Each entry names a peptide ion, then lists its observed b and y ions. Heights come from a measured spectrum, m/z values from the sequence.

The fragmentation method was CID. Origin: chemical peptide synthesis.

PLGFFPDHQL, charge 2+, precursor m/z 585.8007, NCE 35
-----
• {211.144, 210} b2
• {260.160, 60} y2
• {268.166, 200} b3
• {378.687, 10} y6++
• {397.219, 200} y3
• {415.234, 330} b4
• {456.224, 60} b8++
• {512.246, 80} y4
• {520.253, 640} b9++
• {537.274, 50} y9++
• {562.302, 580} b5
• {609.299, 940} y5
• {659.355, 40} b6
• {756.367, 750} y6
• {774.382, 90} b7
• {903.436, 120} y7
• {911.441, 260} b8
• {960.457, 1000} y8
• {1073.542, 110} y9
-----

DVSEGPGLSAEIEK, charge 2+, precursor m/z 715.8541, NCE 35
-----
• {215.103, 30} b2
• {276.155, 40} y2
• {302.135, 40} b3
• {389.239, 70} y3
• {395.221, 20} y7++
• {431.177, 40} b4
• {472.258, 60} y9++
• {488.199, 100} b5
• {500.769, 150} y10++
• {518.282, 60} y4
• {565.290, 80} y11++
• {585.251, 10} b6
• {589.319, 110} y5
• {608.806, 1000} y12++
• {642.273, 30} b7
• {658.341, 30} y13++
• {676.351, 540} y6
• {755.357, 200} b8
• {789.435, 70} y7
• {842.389, 40} b9
• {846.457, 40} y8
• {913.426, 20} b10
• {943.509, 630} y9
• {1000.531, 700} y10
• {1042.469, 50} b11
• {1129.573, 110} y11
• {1155.553, 70} b12
• {1216.606, 130} y12
• {1284.595, 50} b13
-----

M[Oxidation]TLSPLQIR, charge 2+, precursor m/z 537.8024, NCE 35
-----
• {175.119, 10} y1
• {249.090, 190} b2
• {288.203, 40} y2
• {313.703, 30} y5++
• {362.174, 110} b3
• {416.262, 20} y3
• {449.206, 100} b4
• {529.346, 1000} y4
• {626.398, 320} y5
• {713.430, 410} y6
• {787.402, 20} b7
• {826.515, 170} y7
• {900.486, 10} b8
• {927.562, 10} y8
-----

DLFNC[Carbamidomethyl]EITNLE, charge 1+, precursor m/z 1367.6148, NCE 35
-----
• {650.260, 10} b5
• {718.362, 10} y6
• {779.303, 40} b6
• {878.392, 20} y7
• {892.387, 160} b7
• {992.435, 40} y8
• {993.435, 110} b8
• {1107.478, 140} b9
• {1139.504, 30} y9
• {1220.562, 1000} b10
-----

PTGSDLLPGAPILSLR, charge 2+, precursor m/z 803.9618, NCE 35
-----
• {343.161, 10} b4
• {458.188, 90} b5
• {571.272, 40} b6
• {684.356, 220} b7
• {698.456, 70} y6
• {769.493, 10} y7
• {781.409, 20} b8
• {826.515, 20} y8
• {909.468, 30} b10
• {923.567, 1000} y9
• {1036.651, 120} y10
• {1149.735, 50} y11
-----

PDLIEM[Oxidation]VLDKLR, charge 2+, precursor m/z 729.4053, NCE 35
-----
• {213.087, 37} b2
• {288.203, 37} y2
• {326.171, 222} b3
• {416.298, 1000} y3
• {439.255, 111} b4
• {531.325, 185} y4
• {566.823, 74} y9++
• {568.298, 111} b5
• {585.807, 74} b10++
• {623.365, 667} y10++
• {644.409, 185} y5
• {680.879, 111} y11++
• {715.333, 74} b6
• {743.477, 148} y6
• {814.401, 111} b7
• {890.513, 222} y7
• {927.486, 74} b8
• {1019.555, 407} y8
• {1042.513, 815} b9
• {1132.639, 111} y9
• {1170.608, 37} b10
• {1283.692, 74} b11
-----

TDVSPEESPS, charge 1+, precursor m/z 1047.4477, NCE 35
-----
• {500.235, 10} b5
• {629.278, 50} b6
• {645.273, 360} y6
• {732.305, 160} y7
• {758.320, 300} b7
• {831.373, 60} y8
• {845.352, 1000} b8
• {942.405, 300} b9
-----

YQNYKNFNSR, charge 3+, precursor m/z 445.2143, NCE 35
-----
• {262.151, 30} y2
• {292.129, 170} b2
• {319.156, 20} y5++
• {349.169, 20} b5++
• {376.194, 70} y3
• {383.204, 40} y6++
• {406.172, 40} b3
• {464.735, 50} y7++
• {521.757, 1000} y8++
• {523.262, 60} y4
• {569.235, 30} b4
• {585.786, 130} y9++
• {637.305, 60} y5
• {697.330, 10} b5
-----

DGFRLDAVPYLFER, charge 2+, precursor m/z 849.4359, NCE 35
-----
• {589.309, 40} b5
• {704.336, 80} b6
• {775.373, 30} b7
• {791.922, 1000} y13++
• {824.430, 60} y6
• {874.442, 30} b8
• {923.499, 20} y7
• {994.536, 140} y8
• {1109.563, 20} y9
• {1222.647, 30} y10
• {1247.642, 10} b11
• {1523.753, 20} b13
-----

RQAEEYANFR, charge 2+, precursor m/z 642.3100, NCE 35
-----
• {285.167, 50} b2
• {322.187, 150} y2
• {356.204, 70} b3
• {424.698, 30} b7++
• {436.230, 60} y3
• {481.720, 10} b8++
• {485.247, 530} b4
• {507.267, 110} y4
• {555.254, 190} b9++
• {614.289, 1000} b5
• {670.331, 990} y5
• {777.353, 420} b6
• {799.373, 660} y6
• {848.390, 580} b7
• {928.416, 180} y7
• {962.433, 700} b8
• {999.453, 490} y8
• {1109.501, 490} b9
• {1127.512, 660} y9
-----

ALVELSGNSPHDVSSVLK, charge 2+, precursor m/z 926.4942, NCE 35
-----
• {284.197, 20} b3
• {359.265, 20} y3
• {413.239, 110} b4
• {446.297, 90} y4
• {526.324, 90} b5
• {533.329, 310} y5
• {613.356, 70} b6
• {620.320, 30} y12++
• {632.398, 200} y6
• {660.333, 20} b13++
• {663.836, 110} y13++
• {670.377, 30} b7
• {703.849, 20} b14++
• {720.378, 230} y14++
• {747.425, 200} y7
• {784.420, 70} b8
• {784.899, 280} y15++
• {796.899, 20} b16++
• {834.434, 300} y16++
• {853.441, 100} b17++
• {871.452, 240} b9
• {884.484, 130} y8
• {890.976, 30} y17++
• {968.505, 20} b10
• {981.536, 1000} y9
• {1068.568, 520} y10
• {1105.564, 140} b11
• {1182.611, 290} y11
• {1220.591, 250} b12
• {1239.633, 740} y12
• {1319.659, 510} b13
• {1326.665, 970} y13
• {1406.691, 130} b14
• {1439.749, 200} y14
• {1493.723, 40} b15
• {1568.792, 110} y15
• {1592.792, 160} b16
• {1667.860, 10} y16
• {1705.875, 130} b17
-----

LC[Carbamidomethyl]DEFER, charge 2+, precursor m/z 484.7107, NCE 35
-----
• {175.119, 20} y1
• {274.122, 220} b2
• {304.162, 30} y2
• {389.149, 60} b3
• {428.169, 180} y6++
• {451.230, 80} y3
• {518.192, 20} b4
• {580.273, 100} y4
• {695.299, 1000} y5
• {794.303, 20} b6
• {855.330, 180} y6
-----

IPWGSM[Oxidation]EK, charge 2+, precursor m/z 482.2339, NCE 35
-----
• {211.144, 40} b2
• {284.126, 20} y5++
• {377.165, 80} y6++
• {397.223, 30} b3
• {425.692, 1000} y7++
• {454.245, 230} b4
• {567.244, 70} y5
• {753.324, 210} y6
• {817.355, 10} b7
• {850.376, 60} y7
-----

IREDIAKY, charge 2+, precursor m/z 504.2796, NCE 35
-----
• {182.081, 50} y1
• {310.176, 110} y2
• {381.213, 30} y3
• {399.235, 10} b3
• {413.743, 60} b7++
• {494.297, 140} y4
• {514.262, 240} b4
• {627.346, 170} b5
• {698.383, 1000} b6
• {826.478, 160} b7
-----